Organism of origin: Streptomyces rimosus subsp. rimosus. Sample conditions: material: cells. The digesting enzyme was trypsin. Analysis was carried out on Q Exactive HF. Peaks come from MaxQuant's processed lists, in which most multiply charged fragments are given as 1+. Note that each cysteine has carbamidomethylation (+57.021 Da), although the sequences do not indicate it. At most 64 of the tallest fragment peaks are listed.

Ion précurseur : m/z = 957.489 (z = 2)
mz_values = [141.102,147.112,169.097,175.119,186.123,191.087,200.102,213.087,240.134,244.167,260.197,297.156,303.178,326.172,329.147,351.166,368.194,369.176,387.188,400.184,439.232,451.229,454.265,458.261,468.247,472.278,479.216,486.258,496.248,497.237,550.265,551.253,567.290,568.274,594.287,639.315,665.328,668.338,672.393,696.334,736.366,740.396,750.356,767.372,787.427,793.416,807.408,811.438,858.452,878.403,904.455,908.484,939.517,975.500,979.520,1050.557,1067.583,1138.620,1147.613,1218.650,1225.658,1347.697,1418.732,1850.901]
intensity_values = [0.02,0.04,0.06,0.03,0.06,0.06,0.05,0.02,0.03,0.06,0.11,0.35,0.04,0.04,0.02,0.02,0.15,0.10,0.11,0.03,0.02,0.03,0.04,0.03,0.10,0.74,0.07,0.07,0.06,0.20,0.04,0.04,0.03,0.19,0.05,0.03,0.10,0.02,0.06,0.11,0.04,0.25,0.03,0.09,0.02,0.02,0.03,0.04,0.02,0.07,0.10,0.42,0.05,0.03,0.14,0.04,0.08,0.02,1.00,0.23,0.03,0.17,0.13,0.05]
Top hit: GAAPAQAEAPAAPAPAQEAPK, 0.99
PTMs: none; Chemical formula: C83H132N24O28; Theoretical neutral mass: 1912.9643 Da; Bonds covered: 14 of 20; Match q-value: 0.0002
Ions assigned:
* 147.112 = y1
* 244.167 = y2
* 740.396 = y7
* 811.438 = y8
* 908.484 = y9
* 979.520 = y10
* 1050.557 = y11
* 1147.613 = y12
* 1218.650 = y13
* 1347.697 = y14
* 1418.732 = y15
* 200.102 = b3
* 297.156 = b4
* 368.194 = b5
* 496.248 = b6
* 567.290 = b7
* 696.334 = b8
* 767.372 = b9
* 793.416 = y8-H2O
* 550.265 = b7-NH3
* 668.338 = a8
* 141.102 = int. AP-CO
* 169.097 = int. AP
* 240.134 = int. AAP
* 329.147 = int. QAE
* 369.176 = int. AEAP
* 400.184 = int. AQAE
* 497.237 = int. PAQAE
* 568.274 = int. PAQAEA
* 594.287 = int. PAPAQE